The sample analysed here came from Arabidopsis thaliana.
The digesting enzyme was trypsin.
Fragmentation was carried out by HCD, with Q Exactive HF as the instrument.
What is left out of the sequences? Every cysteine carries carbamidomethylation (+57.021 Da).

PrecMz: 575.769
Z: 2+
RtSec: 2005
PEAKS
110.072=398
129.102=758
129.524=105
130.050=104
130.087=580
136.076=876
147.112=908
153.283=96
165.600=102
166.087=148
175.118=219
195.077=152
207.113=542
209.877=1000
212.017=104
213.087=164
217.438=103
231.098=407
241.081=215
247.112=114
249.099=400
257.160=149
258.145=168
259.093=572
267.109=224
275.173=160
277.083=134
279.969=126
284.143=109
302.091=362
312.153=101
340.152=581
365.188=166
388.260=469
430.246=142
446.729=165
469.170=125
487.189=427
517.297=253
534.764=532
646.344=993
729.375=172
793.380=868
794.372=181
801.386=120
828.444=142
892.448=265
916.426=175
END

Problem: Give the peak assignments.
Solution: 147.112 = y1 +K | 275.173 = y2 +Q | 388.260 = y3 +L | 517.297 = y4 +E | 646.344 = y5 +E | 793.380 = y6 +M[+15.9949] | 892.448 = y7 +V | 446.729 = y7^2 | 259.093 = b2 +EE | 129.102 = y1-H2O | 130.087 = y1-NH3 | 257.160 = y2-H2O | 258.145 = y2-NH3 | 828.444 = y7-CH4SO | 241.081 = b2-H2O | 340.152 = b3-H2O | 487.189 = b4-H2O | 231.098 = a2 | 247.112 = internal VM[+15.9949]

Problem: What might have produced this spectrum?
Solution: EEVM[+15.9949]EELQK (very high, 99%)

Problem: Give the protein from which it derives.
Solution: Probable protein arginine N-methyltransferase 3 (PRMT3, Q0WVD6), residues 162 to 170; it is shared, with other genes numbering 2.

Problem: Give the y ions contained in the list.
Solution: y1, y2, y3, y4, y5, y6 and y7.